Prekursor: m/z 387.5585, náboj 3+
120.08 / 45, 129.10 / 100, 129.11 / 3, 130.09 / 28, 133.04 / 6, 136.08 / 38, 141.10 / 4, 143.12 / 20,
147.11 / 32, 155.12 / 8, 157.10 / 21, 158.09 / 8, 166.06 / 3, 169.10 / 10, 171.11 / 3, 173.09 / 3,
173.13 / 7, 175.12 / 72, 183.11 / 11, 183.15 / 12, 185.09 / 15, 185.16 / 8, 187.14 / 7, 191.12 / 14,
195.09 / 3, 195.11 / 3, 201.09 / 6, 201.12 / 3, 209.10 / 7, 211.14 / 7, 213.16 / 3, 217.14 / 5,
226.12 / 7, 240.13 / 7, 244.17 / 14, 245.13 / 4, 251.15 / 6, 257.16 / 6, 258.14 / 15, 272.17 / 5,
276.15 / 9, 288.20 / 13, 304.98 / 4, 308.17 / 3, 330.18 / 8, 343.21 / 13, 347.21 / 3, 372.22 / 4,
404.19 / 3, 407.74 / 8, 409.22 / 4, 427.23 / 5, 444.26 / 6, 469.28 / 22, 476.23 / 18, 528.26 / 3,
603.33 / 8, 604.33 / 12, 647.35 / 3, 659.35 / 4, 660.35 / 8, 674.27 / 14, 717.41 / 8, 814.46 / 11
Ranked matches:
- KAFPLKAEEK - 99%
PTMs: none; Elemental formula: C54H89N13O15; Calculated mass: 1159.6601 Da; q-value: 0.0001; Protein: CD2-associated protein (Cd2ap, Q9JLQ0); Position in protein: 360-369; Organism: Mus musculus; Neutral mass: 1159.654 Da
Ions assigned:
120.08  imm(F)
129.10  y1-H2O
130.09  y1-NH3
147.11  y1
183.11  b2-NH3
258.14  y2-H2O
276.15  y2
330.18  b3-NH3
347.21  b3
407.74  y7^2
427.23  b4-NH3
444.26  b4
476.23  y4
604.33  y5
717.41  y6
814.46  y7

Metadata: The biological source of the sample is Mus musculus. Proteomic profiling of mouse male germ cells isolated at nine sub-stages of spermatogenesis, from spermatogonia through meiosis to round spermatids. Each sample's peptides were split into five high-pH fractions and each fraction was analysed three times. Conditions of this sample: material: male germ cells; fraction: fraction 3. The peptides come from proteins digested with trypsin. The fragmentation method was HCD, and the measurements were made on Q Exactive HF.